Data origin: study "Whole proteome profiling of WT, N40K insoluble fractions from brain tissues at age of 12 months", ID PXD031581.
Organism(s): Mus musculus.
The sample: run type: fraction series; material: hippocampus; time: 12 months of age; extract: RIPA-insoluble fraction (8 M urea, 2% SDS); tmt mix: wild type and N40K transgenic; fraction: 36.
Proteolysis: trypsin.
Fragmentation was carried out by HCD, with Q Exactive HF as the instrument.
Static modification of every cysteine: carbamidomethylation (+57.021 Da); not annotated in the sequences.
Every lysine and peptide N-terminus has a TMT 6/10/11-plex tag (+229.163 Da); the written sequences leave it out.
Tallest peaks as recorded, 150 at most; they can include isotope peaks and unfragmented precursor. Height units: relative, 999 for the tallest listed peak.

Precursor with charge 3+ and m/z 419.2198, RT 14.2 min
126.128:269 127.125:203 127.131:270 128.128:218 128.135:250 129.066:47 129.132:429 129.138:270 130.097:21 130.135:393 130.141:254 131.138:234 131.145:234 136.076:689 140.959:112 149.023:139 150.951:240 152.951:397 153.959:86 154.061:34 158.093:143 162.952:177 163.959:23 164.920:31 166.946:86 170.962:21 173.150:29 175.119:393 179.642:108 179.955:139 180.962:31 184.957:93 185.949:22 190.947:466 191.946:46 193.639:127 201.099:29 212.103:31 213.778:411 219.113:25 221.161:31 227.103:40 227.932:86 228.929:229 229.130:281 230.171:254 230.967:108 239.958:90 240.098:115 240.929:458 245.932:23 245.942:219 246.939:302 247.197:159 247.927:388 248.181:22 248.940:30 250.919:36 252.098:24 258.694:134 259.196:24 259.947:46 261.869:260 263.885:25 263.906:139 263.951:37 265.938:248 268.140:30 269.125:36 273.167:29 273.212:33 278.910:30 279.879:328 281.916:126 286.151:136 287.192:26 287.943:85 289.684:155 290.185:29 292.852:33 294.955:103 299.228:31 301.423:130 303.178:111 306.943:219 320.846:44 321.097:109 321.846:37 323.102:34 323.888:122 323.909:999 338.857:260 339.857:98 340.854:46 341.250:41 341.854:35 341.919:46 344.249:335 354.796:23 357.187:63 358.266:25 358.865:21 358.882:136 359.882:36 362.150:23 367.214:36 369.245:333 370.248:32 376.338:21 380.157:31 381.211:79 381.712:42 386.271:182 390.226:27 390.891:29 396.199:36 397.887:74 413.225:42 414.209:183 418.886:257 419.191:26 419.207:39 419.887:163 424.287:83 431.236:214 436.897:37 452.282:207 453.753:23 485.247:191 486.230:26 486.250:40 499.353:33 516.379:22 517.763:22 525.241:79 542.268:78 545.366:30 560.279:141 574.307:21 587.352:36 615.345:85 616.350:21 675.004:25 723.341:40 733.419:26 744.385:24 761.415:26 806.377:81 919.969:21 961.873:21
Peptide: RM[Oxidation]YEQQR
How sure: very high
Modifications: oxidation on M2
Chemical formula: C49[13C]4H87N16[15N]O16S
Precursor mass error: +2.7 ppm
Bond coverage: 6 of 6
Protein: Charged multivesicular body protein 5 (Chmp5, Q9D7S9)
Stretches of unproven order: none
Labelled peaks: 126.128: tag reporter, 127.125: tag reporter, 127.131: tag reporter, 128.128: tag reporter, 128.135: tag reporter, 129.132: tag reporter, 129.138: tag reporter, 130.135: tag reporter, 130.141: tag reporter, 131.138: tag reporter, 131.145: tag reporter, 136.076: Y immonium, 158.093: y1-NH3, 175.119: y1, 193.639: b1++, 230.171: cleaved tag, 286.151: y2-NH3, 303.178: y2, 386.271: b1, 397.887: parent-CH4SO+++, 413.225: y3-H2O, 414.209: y3-NH3, 431.236: y3, 542.268: y4-H2O, 560.279: y4, 723.341: y5, 761.415: b4-CH4SO, 806.377: y6-CH4SO